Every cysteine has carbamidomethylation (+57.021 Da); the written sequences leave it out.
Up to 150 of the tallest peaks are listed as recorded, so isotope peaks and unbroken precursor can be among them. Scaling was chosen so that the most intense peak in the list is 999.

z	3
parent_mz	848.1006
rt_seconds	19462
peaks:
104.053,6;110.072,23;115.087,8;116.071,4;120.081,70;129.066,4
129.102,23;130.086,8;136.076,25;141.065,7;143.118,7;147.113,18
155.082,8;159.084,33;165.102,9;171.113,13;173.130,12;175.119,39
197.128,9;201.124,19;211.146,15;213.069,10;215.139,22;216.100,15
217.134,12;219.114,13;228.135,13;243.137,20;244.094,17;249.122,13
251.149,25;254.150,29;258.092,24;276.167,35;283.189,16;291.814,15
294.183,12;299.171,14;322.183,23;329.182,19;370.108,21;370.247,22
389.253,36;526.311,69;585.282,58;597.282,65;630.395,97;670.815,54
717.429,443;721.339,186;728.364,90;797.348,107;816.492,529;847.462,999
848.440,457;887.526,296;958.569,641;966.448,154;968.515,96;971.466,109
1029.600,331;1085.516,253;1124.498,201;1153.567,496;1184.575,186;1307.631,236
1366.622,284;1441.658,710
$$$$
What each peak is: y1 +R = 175.119; y2 +T = 276.167; y3 +L = 389.253; y5 +QL = 630.395; y6 +S = 717.429; y7 +V = 816.492; y8 +A = 887.526; y9 +A = 958.569; y10 +A = 1029.600; b8 = 797.348; b11 +PET = 1124.498; b13 +LE = 1366.622; b23(2+) = 1184.575; y18-H2O(2+) = 968.515; internal AV-CO = 143.118; internal AV = 171.113; internal TL-H2O = 197.128; internal TL = 215.139; internal SQ = 216.100; internal FA = 219.114; internal SQL = 329.182; Imm-H = 110.072; Imm-F = 120.081
Likeliest peptide: SSPESTHAPETLEFAAAVSQLLTR [confident, 99%]
Modifications: none | Calculated mass: 2541.2711 Da | Precursor mass error: +3.5 ppm | Explained intensity: 44% | Bonds covered: 12 of 23 | Measured neutral mass: 2541.280 Da | Stretches of unproven order: S1-A8, P9-T11, L12-E13, Q20-L21

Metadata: Organisms in this study: Homo sapiens and Toxoplasma gondii RH. Recorded for this sample: strain: RH AP2XII-1 mAID / AP2XI-2 mAID; material: infected human foreskin fibroblast cells; genotype: AP2XII-1 and AP2XI-2 conditional double knockdown (auxin-inducible degron); treatment: indole-3-acetic acid (AP2 depletion); time: 48 h; medium: DMEM with 10% fetal bovine serum. Digestion: trypsin. The measurements were made on Q Exactive HF.